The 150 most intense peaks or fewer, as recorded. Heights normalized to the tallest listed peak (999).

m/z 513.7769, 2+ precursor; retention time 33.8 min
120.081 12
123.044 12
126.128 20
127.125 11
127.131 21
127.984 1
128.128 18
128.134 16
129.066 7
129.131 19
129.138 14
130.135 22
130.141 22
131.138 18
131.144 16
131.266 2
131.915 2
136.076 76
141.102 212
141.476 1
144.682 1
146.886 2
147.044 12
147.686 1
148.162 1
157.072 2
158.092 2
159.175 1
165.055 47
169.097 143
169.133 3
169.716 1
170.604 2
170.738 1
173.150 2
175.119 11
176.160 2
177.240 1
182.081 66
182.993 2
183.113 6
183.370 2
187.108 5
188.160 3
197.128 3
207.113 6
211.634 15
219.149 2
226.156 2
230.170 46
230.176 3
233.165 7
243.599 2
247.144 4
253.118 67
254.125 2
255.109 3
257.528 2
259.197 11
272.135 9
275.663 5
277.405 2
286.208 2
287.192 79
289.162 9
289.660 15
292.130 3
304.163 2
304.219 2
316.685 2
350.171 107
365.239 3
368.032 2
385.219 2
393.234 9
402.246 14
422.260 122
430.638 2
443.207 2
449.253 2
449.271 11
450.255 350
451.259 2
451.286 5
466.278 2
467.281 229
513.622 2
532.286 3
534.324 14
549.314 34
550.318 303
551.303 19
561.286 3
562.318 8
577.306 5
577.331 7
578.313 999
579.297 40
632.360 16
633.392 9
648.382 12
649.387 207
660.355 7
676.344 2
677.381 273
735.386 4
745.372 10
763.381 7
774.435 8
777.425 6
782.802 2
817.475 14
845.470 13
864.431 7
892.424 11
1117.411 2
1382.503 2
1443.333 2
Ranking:
- [+229.1629]-GYQVPAY, 99%
PTMs: a TMT 6/10/11-plex tag on the N-terminus | Elemental formula: C46[13C]4H72N9[15N]O13 | Error: +0.7 ppm | Matched intensity: 82% | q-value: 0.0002 | From protein: Synaptogyrin 3 (Syngr3, D4ABK1) | Residues: 313-319 | Species: Rattus norvegicus | Neutral mass: 1025.539 Da
Peak annotations: reporter ion = 126.13; reporter ion = 127.13; reporter ion = 127.13; reporter ion = 128.13; reporter ion = 128.13; reporter ion = 129.13; reporter ion = 129.14; reporter ion = 130.14; reporter ion = 130.14; reporter ion = 131.14; reporter ion = 131.14; immonium Y = 136.08; int PA-CO = 141.10; int PA = 169.10; int VP-CO = 169.13; y1 = 182.08; int VP = 197.13; whole tag = 230.17; y2 = 253.12; a1 = 259.20; b1 = 287.19; int YQ = 292.13; y3 = 350.17; a2 = 422.26; b2 = 450.26; b2 isotope = 451.26; a3 = 550.32; b3-NH3 = 561.29; b3 = 578.31; a4 = 649.39; b4-NH3 = 660.36; b4 = 677.38; b5 = 774.44; a6 = 817.48; b6 = 845.47

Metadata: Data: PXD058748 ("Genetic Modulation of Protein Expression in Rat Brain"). The sample comes from Rattus norvegicus. Sample conditions: material: whole brain. enzyme=trypsin. The fragmentation method was HCD, and the measurements were made on Orbitrap Fusion.